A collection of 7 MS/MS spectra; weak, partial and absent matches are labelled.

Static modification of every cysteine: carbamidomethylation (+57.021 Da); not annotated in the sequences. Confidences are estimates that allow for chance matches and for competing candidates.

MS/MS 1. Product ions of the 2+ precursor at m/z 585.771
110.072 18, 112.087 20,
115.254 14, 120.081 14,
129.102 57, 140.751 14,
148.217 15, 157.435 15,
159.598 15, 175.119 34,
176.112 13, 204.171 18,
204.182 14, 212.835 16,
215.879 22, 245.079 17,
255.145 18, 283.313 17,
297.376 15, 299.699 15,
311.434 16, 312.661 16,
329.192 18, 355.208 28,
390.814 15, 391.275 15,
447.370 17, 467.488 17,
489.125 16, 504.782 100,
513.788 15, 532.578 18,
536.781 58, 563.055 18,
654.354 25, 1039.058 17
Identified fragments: nothing assigned
Candidate peptides: no reliable match

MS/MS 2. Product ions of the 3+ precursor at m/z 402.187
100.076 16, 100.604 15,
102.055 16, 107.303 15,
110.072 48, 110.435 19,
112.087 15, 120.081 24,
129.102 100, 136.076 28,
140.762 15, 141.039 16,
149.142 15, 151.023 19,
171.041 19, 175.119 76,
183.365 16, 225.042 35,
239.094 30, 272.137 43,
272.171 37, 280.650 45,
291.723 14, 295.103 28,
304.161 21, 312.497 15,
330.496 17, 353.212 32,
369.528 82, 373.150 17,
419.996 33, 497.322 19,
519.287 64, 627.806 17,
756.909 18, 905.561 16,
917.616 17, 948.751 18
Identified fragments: nothing assigned
Candidate peptides: no confident match

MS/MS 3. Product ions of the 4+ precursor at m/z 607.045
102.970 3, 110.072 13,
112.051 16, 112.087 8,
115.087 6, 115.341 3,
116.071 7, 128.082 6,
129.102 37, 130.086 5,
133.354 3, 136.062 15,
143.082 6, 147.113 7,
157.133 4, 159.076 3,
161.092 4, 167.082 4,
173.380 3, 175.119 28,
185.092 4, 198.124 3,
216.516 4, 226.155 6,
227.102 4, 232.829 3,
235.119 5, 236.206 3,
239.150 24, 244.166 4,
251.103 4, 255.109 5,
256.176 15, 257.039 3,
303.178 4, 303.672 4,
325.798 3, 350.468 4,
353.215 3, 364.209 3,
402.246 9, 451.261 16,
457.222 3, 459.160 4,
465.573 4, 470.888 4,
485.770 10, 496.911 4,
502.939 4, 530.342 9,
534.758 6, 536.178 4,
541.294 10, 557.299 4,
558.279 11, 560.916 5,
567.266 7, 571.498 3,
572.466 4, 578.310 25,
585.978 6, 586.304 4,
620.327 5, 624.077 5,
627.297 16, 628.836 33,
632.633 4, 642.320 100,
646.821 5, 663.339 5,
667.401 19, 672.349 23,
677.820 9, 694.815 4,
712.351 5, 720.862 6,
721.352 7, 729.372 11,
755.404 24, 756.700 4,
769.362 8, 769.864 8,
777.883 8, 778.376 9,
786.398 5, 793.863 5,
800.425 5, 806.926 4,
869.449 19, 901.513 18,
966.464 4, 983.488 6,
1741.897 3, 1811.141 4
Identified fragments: nothing assigned
Candidate peptides: unknown

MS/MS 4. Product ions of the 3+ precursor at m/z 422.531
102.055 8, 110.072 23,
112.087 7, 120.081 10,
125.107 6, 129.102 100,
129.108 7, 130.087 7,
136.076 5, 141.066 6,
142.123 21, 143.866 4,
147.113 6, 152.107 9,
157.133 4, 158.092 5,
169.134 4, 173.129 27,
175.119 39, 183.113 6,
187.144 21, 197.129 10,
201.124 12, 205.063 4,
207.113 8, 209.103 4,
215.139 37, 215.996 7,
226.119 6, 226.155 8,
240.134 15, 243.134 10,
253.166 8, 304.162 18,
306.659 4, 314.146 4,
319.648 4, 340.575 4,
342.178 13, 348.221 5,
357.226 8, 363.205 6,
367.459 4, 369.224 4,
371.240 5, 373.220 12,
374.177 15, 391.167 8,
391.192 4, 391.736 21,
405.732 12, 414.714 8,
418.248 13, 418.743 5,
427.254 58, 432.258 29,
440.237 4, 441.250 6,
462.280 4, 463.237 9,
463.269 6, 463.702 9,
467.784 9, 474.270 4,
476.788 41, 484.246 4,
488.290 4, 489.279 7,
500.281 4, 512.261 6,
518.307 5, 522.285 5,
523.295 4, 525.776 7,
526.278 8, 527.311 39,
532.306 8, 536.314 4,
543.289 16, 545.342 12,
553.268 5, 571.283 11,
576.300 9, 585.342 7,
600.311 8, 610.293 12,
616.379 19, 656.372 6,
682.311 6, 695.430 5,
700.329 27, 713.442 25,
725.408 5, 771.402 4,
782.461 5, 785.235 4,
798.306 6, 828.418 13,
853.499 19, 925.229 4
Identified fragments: 175.12 [y1 +R] | 373.22 [y3 +PT] | 798.31 [y6 +EES(ph)] | 463.70 [y7^2+ +K] | 243.13 [b2 +LE] | 158.09 [y1-NH3] | 571.28 [y5-H3PO4] | 700.33 [y6-H3PO4] | 828.42 [y7-H3PO4] | 414.71 [y7-H3PO4^2+] | 463.24 [y8-H3PO4^2+] | 215.14 [a2] | 102.06 [imm E] | 112.09 [imm R-NH3]
Candidate peptides:
1. LEPKEES(ph)PTR, 99%
Share of listed intensity explained: 18%; Species: Homo sapiens

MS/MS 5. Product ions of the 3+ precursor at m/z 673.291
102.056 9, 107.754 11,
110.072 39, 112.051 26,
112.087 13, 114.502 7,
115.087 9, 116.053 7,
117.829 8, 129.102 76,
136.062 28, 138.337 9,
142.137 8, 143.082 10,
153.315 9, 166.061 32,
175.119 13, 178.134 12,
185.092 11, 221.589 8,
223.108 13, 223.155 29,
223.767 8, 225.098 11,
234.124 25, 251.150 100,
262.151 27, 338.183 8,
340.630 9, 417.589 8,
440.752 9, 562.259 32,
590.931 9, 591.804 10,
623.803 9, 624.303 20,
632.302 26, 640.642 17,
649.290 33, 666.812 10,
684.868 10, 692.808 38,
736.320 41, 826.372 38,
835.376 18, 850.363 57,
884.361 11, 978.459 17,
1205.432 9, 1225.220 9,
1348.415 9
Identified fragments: 175.12 [y1 +R] | 262.15 [y2 +S] | 562.26 [y6] | 649.29 [y7 +S] | 736.32 [y8 +S] | 850.36 [y9 +N] | 978.46 [y10 +K] | 632.30 [y13^2+ +PST] | 884.36 [y17^2+] | 251.15 [b2 +LH] | 338.18 [b3 +S] | 666.81 [y14-H3PO4^2+] | 835.38 [y17-H3PO4^2+] | 223.16 [a2] | 185.09 [PS internal] | 225.10 [HS internal] | 102.06 [imm E] | 110.07 [imm H] | 112.09 [imm R-NH3]
Candidate peptides:
1. LHSYSS(ph)PSTKNSSGGGESR, 90%
2. LHSYS(ph)SPSTKNSSGGGESR, 5%
The doubt is over which residue is modified.
Share of listed intensity explained: 50%; Species: Homo sapiens

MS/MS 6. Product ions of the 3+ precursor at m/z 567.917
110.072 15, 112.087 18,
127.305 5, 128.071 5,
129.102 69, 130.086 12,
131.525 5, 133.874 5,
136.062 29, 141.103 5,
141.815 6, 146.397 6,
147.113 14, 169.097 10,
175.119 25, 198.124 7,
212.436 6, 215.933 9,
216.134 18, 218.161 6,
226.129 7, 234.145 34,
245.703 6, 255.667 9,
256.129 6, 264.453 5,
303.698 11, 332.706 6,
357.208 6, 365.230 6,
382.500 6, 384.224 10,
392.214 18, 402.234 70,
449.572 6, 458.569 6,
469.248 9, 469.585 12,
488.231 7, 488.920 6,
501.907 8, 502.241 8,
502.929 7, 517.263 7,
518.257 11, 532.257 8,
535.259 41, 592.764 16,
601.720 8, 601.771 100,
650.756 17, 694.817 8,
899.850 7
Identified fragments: nothing assigned
Candidate peptides: no reliable match

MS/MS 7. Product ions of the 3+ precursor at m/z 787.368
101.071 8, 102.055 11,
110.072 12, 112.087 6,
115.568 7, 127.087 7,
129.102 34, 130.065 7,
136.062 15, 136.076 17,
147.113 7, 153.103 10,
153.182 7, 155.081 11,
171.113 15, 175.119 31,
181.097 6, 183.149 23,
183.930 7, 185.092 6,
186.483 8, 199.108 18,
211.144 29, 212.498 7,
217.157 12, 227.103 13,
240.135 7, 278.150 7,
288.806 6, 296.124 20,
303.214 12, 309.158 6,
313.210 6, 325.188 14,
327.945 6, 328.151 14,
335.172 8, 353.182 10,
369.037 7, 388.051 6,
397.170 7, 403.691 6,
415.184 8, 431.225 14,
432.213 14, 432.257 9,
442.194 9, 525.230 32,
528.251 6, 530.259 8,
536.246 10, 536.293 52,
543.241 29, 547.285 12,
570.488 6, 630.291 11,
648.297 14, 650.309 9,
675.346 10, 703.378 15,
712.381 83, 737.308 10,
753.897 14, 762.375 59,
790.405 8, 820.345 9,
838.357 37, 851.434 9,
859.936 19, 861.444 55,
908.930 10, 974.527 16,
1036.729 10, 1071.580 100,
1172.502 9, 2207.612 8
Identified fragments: nothing assigned
Candidate peptides: none found

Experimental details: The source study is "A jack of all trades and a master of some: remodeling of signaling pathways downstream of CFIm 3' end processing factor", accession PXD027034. The origin of the sample is Homo sapiens. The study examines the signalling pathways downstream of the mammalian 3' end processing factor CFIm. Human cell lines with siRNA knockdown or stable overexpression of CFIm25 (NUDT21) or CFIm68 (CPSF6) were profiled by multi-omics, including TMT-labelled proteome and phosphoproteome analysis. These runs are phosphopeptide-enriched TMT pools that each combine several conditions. The instrument used was Q Exactive HF.